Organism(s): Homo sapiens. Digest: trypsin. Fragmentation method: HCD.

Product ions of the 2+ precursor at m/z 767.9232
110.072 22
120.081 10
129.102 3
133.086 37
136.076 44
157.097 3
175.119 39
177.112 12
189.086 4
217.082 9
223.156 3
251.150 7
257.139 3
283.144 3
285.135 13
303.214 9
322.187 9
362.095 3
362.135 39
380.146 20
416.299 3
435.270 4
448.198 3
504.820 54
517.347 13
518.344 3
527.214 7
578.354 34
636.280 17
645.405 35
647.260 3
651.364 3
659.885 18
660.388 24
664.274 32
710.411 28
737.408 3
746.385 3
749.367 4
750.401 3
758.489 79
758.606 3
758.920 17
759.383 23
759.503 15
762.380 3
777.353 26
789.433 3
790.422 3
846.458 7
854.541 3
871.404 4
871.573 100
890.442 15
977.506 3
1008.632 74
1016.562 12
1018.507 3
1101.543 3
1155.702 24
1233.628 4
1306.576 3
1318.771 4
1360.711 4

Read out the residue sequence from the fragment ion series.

With m/z 767.9232 and charge 2+, the precursor has a neutral mass of 1533.832 Da.

The y ions, taken from the C-terminus, build up from water plus a proton (19.018):
y1 175.119: +156.101 = R
y2 303.214: +128.095 = K
y3 416.299: +113.085 = L/I
y4 517.347: +101.048 = T
y5 645.405: +128.058 = Q
y6 758.489: +113.084 = L/I
y7 871.573: +113.084 = L/I
y8 1008.632: +137.059 = H
y9 1155.702: +147.070 = F
y10 1318.771: +163.069 = Y
The whole peptide (MH+) lies 216.07 above the last y ion, matching possibly D + T, or E + S (order not shown)

b-ion series, N-terminus onward, starting at 1.007 (a proton):
b2 217.082: +216.075 = possibly D + T, or E + S (order not shown)
b3 380.146: +163.064 = Y
b4 527.214: +147.068 = F
b5 664.274: +137.060 = H
b6 777.353: +113.079 = L/I
b7 890.442: +113.089 = L/I
b8 1018.507: +128.065 = Q

From these steps alone: (216.075 Da)YFHLLQTLKR. Each L may be isoleucine.

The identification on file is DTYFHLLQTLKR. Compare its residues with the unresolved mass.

216.075: DT, 216.075 by calculation
The peptide's calculated mass is 1533.830 Da.

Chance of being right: 0.99
Ion assignments:
y_1	175.119
y_2	303.214
y_3	416.299
y_4	517.347
y_5	645.405
y_6	758.489
y_7	871.573
y_8	1008.632
y_8++	504.820
y_9	1155.702
y_9++	578.354
y_10	1318.771
y_10++	659.885
y_11++	710.411
b_2	217.082
b_3	380.146
b_4	527.214
b_5	664.274
b_6	777.353
b_7	890.442
b_8	1018.507
y_7-NH3	854.541
b_3-H2O	362.135
b_9-H2O	1101.543
a_2	189.086
a_5	636.280
a_6	749.367
prec-H2O++	758.920
int HL-CO	223.156
int HL	251.150
int FH-CO	257.139
int FH	285.135
int YFH	448.198
immonium H	110.072
immonium F	120.081
immonium Y	136.076
y_10++ isotope	660.388